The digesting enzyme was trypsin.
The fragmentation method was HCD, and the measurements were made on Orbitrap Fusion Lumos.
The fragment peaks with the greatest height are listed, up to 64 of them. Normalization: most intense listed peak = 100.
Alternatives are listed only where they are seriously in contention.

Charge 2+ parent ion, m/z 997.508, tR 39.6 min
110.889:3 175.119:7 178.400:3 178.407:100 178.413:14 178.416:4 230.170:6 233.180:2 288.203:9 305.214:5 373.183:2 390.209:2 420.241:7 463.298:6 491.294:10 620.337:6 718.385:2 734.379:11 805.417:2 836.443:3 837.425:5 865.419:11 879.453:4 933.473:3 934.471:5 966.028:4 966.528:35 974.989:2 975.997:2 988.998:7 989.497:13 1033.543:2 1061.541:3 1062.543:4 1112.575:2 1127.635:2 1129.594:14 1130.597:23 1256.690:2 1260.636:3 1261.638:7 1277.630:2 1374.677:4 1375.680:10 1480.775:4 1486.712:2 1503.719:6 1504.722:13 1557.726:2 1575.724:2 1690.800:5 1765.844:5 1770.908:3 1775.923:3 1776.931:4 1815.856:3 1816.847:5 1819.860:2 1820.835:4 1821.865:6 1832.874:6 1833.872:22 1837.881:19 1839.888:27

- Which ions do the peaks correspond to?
  175.119 y1, 305.214 whole tag, 373.183 y3-NH3, 390.209 y3, 463.298 a1, 491.294 b1, 620.337 b2, 718.385 y6, 734.379 b3, 837.425 a4, 865.419 b4, 933.473 y8, 988.998 prec-NH3²⁺, 989.497 prec-NH3²⁺ 13C, 1033.543 a6, 1061.541 b6, 1112.575 y10-NH3, 1129.594 y10, 1260.636 y11, 1374.677 y12, 1503.719 y13

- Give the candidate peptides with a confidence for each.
  (tmtpro)-WENMPVSQSLQTNR
Confidence in the match: very strong, 99%
Could also be: none close

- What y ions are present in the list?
  y1, y3, y6, y8, y10, y11, y12 and y13.

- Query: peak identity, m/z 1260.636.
  The peak at m/z 1260.636 comes from y11, that is, the last 11 residues (MPVSQSLQTNR), charge 1+.